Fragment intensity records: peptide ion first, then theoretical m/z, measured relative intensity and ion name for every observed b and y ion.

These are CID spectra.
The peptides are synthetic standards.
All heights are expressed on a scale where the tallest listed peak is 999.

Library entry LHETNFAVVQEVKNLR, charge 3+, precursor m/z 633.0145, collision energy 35
241.124 (rel. 1) b4²⁺
251.150 (rel. 130) b2
288.203 (rel. 4) y2
298.145 (rel. 1) b5²⁺
315.208 (rel. 9) y5²⁺
379.730 (rel. 1) y6²⁺
380.193 (rel. 47) b3
402.246 (rel. 27) y3
407.198 (rel. 7) b7²⁺
443.759 (rel. 9) y7²⁺
456.732 (rel. 8) b8²⁺
481.241 (rel. 6) b4
493.293 (rel. 29) y8²⁺
506.267 (rel. 5) b9²⁺
530.341 (rel. 24) y4
542.827 (rel. 23) y9²⁺
570.296 (rel. 6) b10²⁺
578.346 (rel. 29) y10²⁺
595.283 (rel. 399) b5
629.409 (rel. 13) y5
651.880 (rel. 23) y11²⁺
684.351 (rel. 1) b12²⁺
708.902 (rel. 31) y12²⁺
742.352 (rel. 13) b6
748.399 (rel. 10) b13²⁺
758.452 (rel. 27) y6
759.425 (rel. 224) y13²⁺
805.420 (rel. 10) b14²⁺
813.389 (rel. 41) b7
823.947 (rel. 999) y14²⁺
861.962 (rel. 10) b15²⁺
886.510 (rel. 35) y7
892.476 (rel. 17) y15²⁺
912.457 (rel. 31) b8
985.579 (rel. 27) y8
1011.526 (rel. 7) b9
1084.647 (rel. 8) y9
1139.584 (rel. 3) b10
1155.684 (rel. 5) y10
1268.627 (rel. 2) b11
1302.753 (rel. 1) y11
1367.695 (rel. 2) b12

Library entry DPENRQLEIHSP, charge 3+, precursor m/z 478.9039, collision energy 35
203.103 (rel. 132) y2
213.087 (rel. 228) b2
227.126 (rel. 28) y4²⁺
306.640 (rel. 123) b5²⁺
340.162 (rel. 70) y3
342.130 (rel. 216) b3
348.190 (rel. 88) y6²⁺
370.670 (rel. 483) b6²⁺
412.219 (rel. 50) y7²⁺
427.212 (rel. 999) b7²⁺
453.246 (rel. 510) y4
456.173 (rel. 113) b4
490.270 (rel. 181) y8²⁺
491.733 (rel. 199) b8²⁺
547.291 (rel. 765) y9²⁺
548.275 (rel. 102) b9²⁺
582.288 (rel. 571) y5
611.812 (rel. 667) y10²⁺
612.274 (rel. 657) b5
616.805 (rel. 276) b10²⁺
660.321 (rel. 937) b11²⁺
660.339 (rel. 937) y11²⁺
695.372 (rel. 181) y6
740.332 (rel. 97) b6
823.431 (rel. 21) y7
853.416 (rel. 34) b7
982.459 (rel. 9) b8
1093.575 (rel. 1) y9
1095.543 (rel. 44) b9

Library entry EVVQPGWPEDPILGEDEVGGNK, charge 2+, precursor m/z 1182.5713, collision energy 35
375.199 (rel. 12) y4
456.245 (rel. 8) b4
474.267 (rel. 12) y5
553.298 (rel. 2) b5
603.310 (rel. 13) y6
610.320 (rel. 7) b6
614.314 (rel. 1) y12²⁺
718.337 (rel. 21) y7
736.349 (rel. 1) y14²⁺
784.876 (rel. 14) y15²⁺
796.399 (rel. 219) b7
847.379 (rel. 9) y8
877.915 (rel. 8) y16²⁺
893.452 (rel. 4) b8
904.401 (rel. 96) y9
906.426 (rel. 5) y17²⁺
954.952 (rel. 644) y18²⁺
1017.485 (rel. 86) y10
1018.982 (rel. 94) y19²⁺
1022.494 (rel. 20) b9
1068.516 (rel. 31) y20²⁺
1118.050 (rel. 3) y21²⁺
1137.521 (rel. 65) b10
1227.622 (rel. 246) y12
1234.574 (rel. 2) b11
1342.649 (rel. 59) y13
1347.658 (rel. 31) b12
1460.742 (rel. 50) b13
1471.691 (rel. 7) y14
1517.763 (rel. 6) b14
1568.744 (rel. 999) y15
1646.806 (rel. 17) b15
1754.823 (rel. 30) y16
1761.833 (rel. 8) b16
1811.845 (rel. 16) y17
1890.876 (rel. 12) b17
1908.897 (rel. 264) y18
1989.944 (rel. 36) b18

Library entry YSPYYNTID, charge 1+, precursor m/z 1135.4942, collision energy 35
462.219 (rel. 5) y4
511.219 (rel. 39) b4
625.283 (rel. 164) y5
674.282 (rel. 171) b5
788.325 (rel. 92) b6
788.346 (rel. 92) y6
885.399 (rel. 999) y7
889.373 (rel. 156) b7
972.431 (rel. 45) y8
1002.457 (rel. 528) b8

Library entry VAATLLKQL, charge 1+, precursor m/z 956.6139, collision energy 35
343.198 (rel. 9) b4
388.255 (rel. 131) y3
456.282 (rel. 149) b5
501.340 (rel. 88) y4
569.366 (rel. 325) b6
614.424 (rel. 41) y5
697.461 (rel. 220) b7
715.471 (rel. 59) y6
786.508 (rel. 63) y7
825.519 (rel. 999) b8
857.545 (rel. 7) y8

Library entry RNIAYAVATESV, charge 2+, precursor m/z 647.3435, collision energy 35
205.118 (rel. 76) y2
334.161 (rel. 46) y3
345.190 (rel. 20) b6²⁺
384.235 (rel. 26) b3
394.724 (rel. 26) b7²⁺
430.243 (rel. 50) b8²⁺
435.209 (rel. 138) y4
455.272 (rel. 94) b4
480.767 (rel. 101) b9²⁺
506.246 (rel. 531) y5
545.288 (rel. 218) b10²⁺
588.804 (rel. 854) b11²⁺
605.314 (rel. 198) y6
618.336 (rel. 266) b5
676.351 (rel. 143) y7
689.373 (rel. 206) b6
788.441 (rel. 999) b7
839.415 (rel. 88) y8
859.478 (rel. 353) b8
910.452 (rel. 40) y9
960.526 (rel. 199) b9
1089.569 (rel. 338) b10
1176.601 (rel. 15) b11

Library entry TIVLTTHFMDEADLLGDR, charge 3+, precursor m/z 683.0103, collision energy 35
215.139 (rel. 38) b2
230.629 (rel. 1) y4²⁺
290.146 (rel. 46) y2
314.207 (rel. 44) b3
344.685 (rel. 8) y6²⁺
347.167 (rel. 667) y3
380.203 (rel. 14) y7²⁺
427.292 (rel. 35) b4
444.725 (rel. 11) y8²⁺
457.261 (rel. 16) b8²⁺
460.251 (rel. 379) y4
502.238 (rel. 30) y9²⁺
522.781 (rel. 33) b9²⁺
528.339 (rel. 11) b5
567.758 (rel. 11) y10²⁺
573.336 (rel. 164) y5
580.294 (rel. 55) b10²⁺
629.387 (rel. 18) b6
641.293 (rel. 30) y11²⁺
644.816 (rel. 120) b11²⁺
688.362 (rel. 58) y6
709.822 (rel. 18) y12²⁺
737.848 (rel. 395) b13²⁺
759.400 (rel. 93) y7
760.346 (rel. 65) y13²⁺
766.446 (rel. 29) b7
794.390 (rel. 663) b14²⁺
810.870 (rel. 52) y14²⁺
850.932 (rel. 999) b15²⁺
867.412 (rel. 149) y15²⁺
888.442 (rel. 34) y8
913.514 (rel. 33) b8
916.946 (rel. 856) y16²⁺
936.956 (rel. 15) b17²⁺
1003.469 (rel. 61) y9
1044.555 (rel. 78) b9
1134.510 (rel. 8) y10
1159.582 (rel. 13) b10
1281.578 (rel. 1) y11
1288.624 (rel. 12) b11
1359.661 (rel. 5) b12
1474.688 (rel. 28) b13
1587.772 (rel. 2) b14

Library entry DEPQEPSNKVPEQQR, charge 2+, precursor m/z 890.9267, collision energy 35
303.178 (rel. 4) y2
342.130 (rel. 12) b3
431.236 (rel. 75) y3
470.188 (rel. 25) b4
499.773 (rel. 2) y8²⁺
513.230 (rel. 4) b9²⁺
543.289 (rel. 7) y9²⁺
560.279 (rel. 73) y4
591.815 (rel. 67) y10²⁺
599.231 (rel. 54) b5
656.336 (rel. 29) y11²⁺
657.331 (rel. 836) y5
696.284 (rel. 6) b6
720.365 (rel. 8) y12²⁺
756.400 (rel. 174) y6
768.892 (rel. 999) y13²⁺
783.316 (rel. 16) b7
833.413 (rel. 502) y14²⁺
884.495 (rel. 31) y7
897.358 (rel. 4) b8
998.538 (rel. 19) y8
1025.453 (rel. 18) b9
1085.570 (rel. 24) y9
1124.522 (rel. 299) b10
1182.623 (rel. 517) y10
1221.575 (rel. 15) b11
1311.665 (rel. 40) y11
1350.617 (rel. 43) b12
1439.724 (rel. 13) y12
1478.676 (rel. 12) b13
1536.776 (rel. 5) y13
1606.734 (rel. 6) b14

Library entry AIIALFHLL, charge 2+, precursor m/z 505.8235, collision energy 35
185.128 (rel. 314) b2
245.186 (rel. 187) y2
265.160 (rel. 1) y4²⁺
298.213 (rel. 325) b3
357.221 (rel. 3) y6²⁺
369.250 (rel. 433) b4
382.245 (rel. 243) y3
413.763 (rel. 765) y7²⁺
440.276 (rel. 89) b8²⁺
470.305 (rel. 25) y8²⁺
482.334 (rel. 827) b5
529.313 (rel. 999) y4
629.402 (rel. 162) b6
642.397 (rel. 610) y5
713.434 (rel. 735) y6
766.461 (rel. 326) b7
826.519 (rel. 938) y7
879.545 (rel. 164) b8
939.603 (rel. 1) y8

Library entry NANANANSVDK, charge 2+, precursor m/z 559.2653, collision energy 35
186.087 (rel. 244) b2
262.140 (rel. 142) y2
300.130 (rel. 154) b3
361.208 (rel. 83) y3
371.167 (rel. 348) b4
374.185 (rel. 25) y7²⁺
448.240 (rel. 202) y4
466.725 (rel. 652) y9²⁺
485.210 (rel. 141) b5
502.244 (rel. 291) y10²⁺
633.320 (rel. 280) y6
670.290 (rel. 79) b7
747.363 (rel. 728) y7
757.322 (rel. 44) b8
818.400 (rel. 740) y8
856.391 (rel. 122) b9
932.443 (rel. 999) y9
971.418 (rel. 33) b10
1003.480 (rel. 13) y10

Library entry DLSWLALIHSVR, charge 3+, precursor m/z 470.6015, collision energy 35
175.119 (rel. 1) y1
229.118 (rel. 117) b2
249.643 (rel. 5) y4²⁺
274.187 (rel. 2) y2
306.185 (rel. 5) y5²⁺
316.150 (rel. 34) b3
361.219 (rel. 6) y3
362.727 (rel. 40) y6²⁺
398.245 (rel. 74) y7²⁺
454.787 (rel. 133) y8²⁺
498.278 (rel. 4) y4
502.230 (rel. 7) b4
525.293 (rel. 1) b9²⁺
547.827 (rel. 188) y9²⁺
591.343 (rel. 999) y10²⁺
611.362 (rel. 2) y5
615.314 (rel. 10) b5
647.885 (rel. 1) y11²⁺
686.351 (rel. 9) b6
724.446 (rel. 1) y6
795.484 (rel. 1) y7
799.435 (rel. 2) b7
908.568 (rel. 1) y8
912.519 (rel. 1) b8

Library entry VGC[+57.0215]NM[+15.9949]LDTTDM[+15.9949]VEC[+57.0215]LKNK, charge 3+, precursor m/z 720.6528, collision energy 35
261.156 (rel. 69) y2
317.128 (rel. 74) b3
389.251 (rel. 52) y3
396.208 (rel. 38) y6²⁺
431.171 (rel. 29) b4
502.335 (rel. 62) y4
519.260 (rel. 135) y8²⁺
576.773 (rel. 120) y9²⁺
578.206 (rel. 100) b5
627.297 (rel. 209) y10²⁺
662.365 (rel. 328) y5
691.290 (rel. 152) b6
735.334 (rel. 333) y12²⁺
791.876 (rel. 499) y13²⁺
806.317 (rel. 135) b7
865.394 (rel. 303) y14²⁺
890.476 (rel. 358) y7
922.415 (rel. 999) y15²⁺
950.401 (rel. 37) b16²⁺
1002.431 (rel. 338) y16²⁺
1007.423 (rel. 32) b17²⁺
1008.412 (rel. 104) b9
1037.512 (rel. 65) y8
1123.439 (rel. 69) b10
1152.539 (rel. 23) y9
1253.586 (rel. 12) y10
1270.475 (rel. 24) b11
1354.634 (rel. 18) y11
1369.543 (rel. 12) b12
1469.661 (rel. 7) y12
1498.586 (rel. 13) b13
1771.701 (rel. 2) b15

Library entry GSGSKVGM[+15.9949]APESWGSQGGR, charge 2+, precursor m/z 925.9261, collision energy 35
289.114 (rel. 18) b4
289.162 (rel. 18) y3
396.189 (rel. 2) b9²⁺
417.209 (rel. 89) b5
417.220 (rel. 89) y4
482.218 (rel. 9) y9²⁺
504.252 (rel. 48) y5
516.278 (rel. 208) b6
530.744 (rel. 7) y10²⁺
561.274 (rel. 200) y6
566.263 (rel. 9) y11²⁺
573.299 (rel. 41) b7
639.780 (rel. 3) y12²⁺
674.304 (rel. 36) b14²⁺
717.820 (rel. 17) b15²⁺
717.825 (rel. 17) y14²⁺
720.334 (rel. 110) b8
747.353 (rel. 126) y7
781.849 (rel. 123) b16²⁺
781.873 (rel. 123) y15²⁺
791.372 (rel. 242) b9
810.360 (rel. 6) b17²⁺
825.389 (rel. 52) y16²⁺
834.385 (rel. 280) y8
838.870 (rel. 8) b18²⁺
853.899 (rel. 130) y17²⁺
888.424 (rel. 8) b10
897.415 (rel. 58) y18²⁺
963.428 (rel. 27) y9
1017.467 (rel. 134) b11
1060.481 (rel. 999) y10
1104.499 (rel. 49) b12
1131.518 (rel. 514) y11
1278.553 (rel. 90) y12
1290.578 (rel. 98) b13
1335.575 (rel. 733) y13
1347.600 (rel. 13) b14
1434.632 (rel. 331) b15
1434.643 (rel. 331) y14
1562.690 (rel. 44) b16
1562.738 (rel. 44) y15
1619.712 (rel. 6) b17
1676.733 (rel. 27) b18

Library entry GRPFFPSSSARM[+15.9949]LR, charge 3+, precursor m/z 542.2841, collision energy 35
156.095 (rel. 1) b3²⁺
175.119 (rel. 20) y1
214.130 (rel. 126) b2
218.123 (rel. 2) y3²⁺
288.203 (rel. 10) y2
296.173 (rel. 2) y4²⁺
303.163 (rel. 12) b5²⁺
311.183 (rel. 2) b3
331.692 (rel. 5) y5²⁺
351.690 (rel. 31) b6²⁺
375.208 (rel. 4) y6²⁺
395.206 (rel. 29) b7²⁺
418.724 (rel. 4) y7²⁺
435.238 (rel. 17) y3
438.722 (rel. 6) b8²⁺
458.251 (rel. 25) b4
462.240 (rel. 7) y8²⁺
482.238 (rel. 34) b9²⁺
510.766 (rel. 84) y9²⁺
517.756 (rel. 15) b10²⁺
584.301 (rel. 65) y10²⁺
591.340 (rel. 2) y4
595.807 (rel. 22) b11²⁺
605.319 (rel. 117) b5
657.835 (rel. 41) y11²⁺
662.377 (rel. 12) y5
669.325 (rel. 25) b12²⁺
706.361 (rel. 999) y12²⁺
725.867 (rel. 91) b13²⁺
749.409 (rel. 7) y6
784.412 (rel. 5) y13²⁺
789.404 (rel. 20) b7
836.441 (rel. 2) y7
876.436 (rel. 11) b8
923.473 (rel. 1) y8
963.468 (rel. 1) b9
1020.526 (rel. 2) y9
1034.505 (rel. 2) b10
1190.607 (rel. 1) b11